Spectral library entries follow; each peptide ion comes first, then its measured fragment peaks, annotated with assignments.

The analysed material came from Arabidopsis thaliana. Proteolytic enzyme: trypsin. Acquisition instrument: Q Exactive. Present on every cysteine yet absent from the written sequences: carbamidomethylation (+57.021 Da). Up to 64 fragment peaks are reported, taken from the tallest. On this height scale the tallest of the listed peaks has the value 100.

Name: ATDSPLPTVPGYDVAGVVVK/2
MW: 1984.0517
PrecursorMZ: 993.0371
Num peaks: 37
375.144 6 b4
433.178 4
443.224 3
454.194 4 b5-H2O
472.203 5 b5
490.302 2
501.340 3 y5
532.247 3
539.284 2
552.312 2 y11^2
557.296 2 a6
567.280 6 b6-H2O
572.376 3 y6
585.288 9 b6
603.279 3 internal PGYDVA
660.294 2
671.451 4 y7
700.897 7 y14^2
731.382 2
759.375 7
765.381 2 b8-H2O
786.479 2 y8
858.443 9
864.447 5 b9-H2O
882.462 5 b9
957.507 7 y19^2
1006.566 3 y10
1056.544 3
1103.613 92 y11
1155.601 4
1202.680 8 y12
1254.674 3
1303.728 5 y13
1382.758 5 y14-H2O
1400.784 100 y14
1513.863 6 y15
1610.916 13 y16
Posterior probability: 0.99

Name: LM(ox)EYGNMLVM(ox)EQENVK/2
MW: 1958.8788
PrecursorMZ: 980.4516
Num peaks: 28
360.235 16
390.174 45 b3
440.153 9 internal M(ox)EY
489.265 13 y4
525.242 10
551.258 6
600.297 7 y5-NH3
617.331 16 y5
707.275 13 b6-NH3
746.370 22 y6
763.321 9
829.411 45 y7-CH4SO
838.325 11 b7-NH3
851.441 7
855.356 9
893.402 73 y7
928.477 42 y8-CH4SO
992.476 64 y8
1041.563 36 y9-CH4SO
1105.564 75 y9
1172.599 24 y10-CH4SO
1236.594 50 y10
1343.662 69 y12-CH4SO
1350.650 33 y11
1407.664 100 y12
1506.742 51
1570.736 23 y13
1699.762 78 y14
Posterior probability: 0.99